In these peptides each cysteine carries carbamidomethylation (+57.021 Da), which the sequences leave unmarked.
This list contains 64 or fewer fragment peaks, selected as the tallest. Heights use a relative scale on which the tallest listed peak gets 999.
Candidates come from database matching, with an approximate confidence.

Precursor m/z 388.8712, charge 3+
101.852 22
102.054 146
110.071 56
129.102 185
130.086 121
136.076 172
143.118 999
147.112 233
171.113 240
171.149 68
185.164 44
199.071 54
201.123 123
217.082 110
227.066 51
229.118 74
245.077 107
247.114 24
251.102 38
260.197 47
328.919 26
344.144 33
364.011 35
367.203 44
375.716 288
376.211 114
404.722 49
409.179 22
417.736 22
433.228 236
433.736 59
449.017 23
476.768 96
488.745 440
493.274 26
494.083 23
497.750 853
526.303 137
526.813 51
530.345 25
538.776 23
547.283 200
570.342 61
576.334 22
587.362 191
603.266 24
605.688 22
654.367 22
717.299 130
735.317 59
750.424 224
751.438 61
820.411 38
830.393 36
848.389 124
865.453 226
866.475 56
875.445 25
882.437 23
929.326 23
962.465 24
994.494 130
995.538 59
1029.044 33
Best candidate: AVEDYGRNIK
Confidence: secure, 99%
Error: -1.5 ppm
Explained intensity: 75%
From protein: Spectrin beta chain, erythrocytic (SPTB, P11277)
Residues: 1632-1641
Protein's organism: Homo sapiens
Annotation: 147.112: y(1), 260.197: y(2), 530.345: y(4), 587.362: y(5), 750.424: y(6), 375.716: y(6)^2+, 865.453: y(7), 433.228: y(7)^2+, 994.494: y(8), 497.750: y(8)^2+, 547.283: y(9)^2+, 171.113: b(2), 129.102: y(1)-H2O, 130.086: y(1)-NH3, 367.203: y(6)-NH3^2+, 488.745: y(8)-H2O^2+, 538.776: y(9)-NH3^2+, 143.118: a(2), 201.123: internal VE-CO, 217.082: internal ED-CO, 227.066: internal ED-H2O, 229.118: internal VE, 245.077: internal ED, 344.144: internal VED, 102.054: imm E, 136.076: imm Y

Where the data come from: The sample originates from Homo sapiens. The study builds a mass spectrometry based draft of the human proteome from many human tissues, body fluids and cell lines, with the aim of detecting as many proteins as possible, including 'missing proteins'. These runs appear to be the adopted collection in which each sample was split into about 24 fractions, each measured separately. The peptides come from proteins digested with trypsin. Ions fragmented via HCD.